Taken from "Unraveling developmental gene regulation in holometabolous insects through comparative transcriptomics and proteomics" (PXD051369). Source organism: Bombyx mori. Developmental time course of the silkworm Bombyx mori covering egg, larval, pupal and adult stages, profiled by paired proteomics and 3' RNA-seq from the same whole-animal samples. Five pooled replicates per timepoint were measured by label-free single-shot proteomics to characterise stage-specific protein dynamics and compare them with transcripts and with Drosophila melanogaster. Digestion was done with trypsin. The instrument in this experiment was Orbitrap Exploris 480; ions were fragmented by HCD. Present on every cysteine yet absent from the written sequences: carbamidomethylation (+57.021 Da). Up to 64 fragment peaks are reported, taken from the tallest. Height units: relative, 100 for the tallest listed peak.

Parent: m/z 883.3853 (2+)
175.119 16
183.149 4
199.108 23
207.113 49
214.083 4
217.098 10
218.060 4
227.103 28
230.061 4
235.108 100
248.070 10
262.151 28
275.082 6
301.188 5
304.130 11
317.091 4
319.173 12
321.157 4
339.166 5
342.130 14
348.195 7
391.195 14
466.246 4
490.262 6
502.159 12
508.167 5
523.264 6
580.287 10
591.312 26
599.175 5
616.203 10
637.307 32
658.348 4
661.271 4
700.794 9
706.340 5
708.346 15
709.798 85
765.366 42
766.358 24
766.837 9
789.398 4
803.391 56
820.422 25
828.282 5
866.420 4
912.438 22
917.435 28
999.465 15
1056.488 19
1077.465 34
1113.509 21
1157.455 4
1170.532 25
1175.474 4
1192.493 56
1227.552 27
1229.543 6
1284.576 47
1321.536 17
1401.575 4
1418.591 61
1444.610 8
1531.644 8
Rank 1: YALPEN(deam)CNPDTVESR (secure)
Modifications: deamidation on N6; Precursor error: -3.6 ppm; Matched intensity: 61%; Bonds covered: 13 of 14; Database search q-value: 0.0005; Protein: Heat shock protein hsp20.1 (Hsp20.1, Q5R1P6); Location: 114-128; Protein's organism: Bombyx mori; Neutral mass: 1764.756 Da
Annotation: 175.119 y1, 199.108 int. PE-CO, 207.113 a2, 217.098 b2-H2O, 227.103 int. PE, 235.108 b2, 262.151 y2, 275.082 int. CN, 342.130 int. PEN(deam), 348.195 b3, 391.195 y3, 490.262 y4, 502.159 int. PEN(deam)C, 591.312 y5, 616.203 int. PEN(deam)CN, 661.271 y11^2+, 700.794 y12-H2O^2+, 706.340 y6, 709.798 y12^2+, 803.391 y7, 917.435 y8, 1077.465 y9, 1157.455 b10-H2O, 1175.474 b10, 1192.493 y10, 1321.536 y11, 1418.591 y12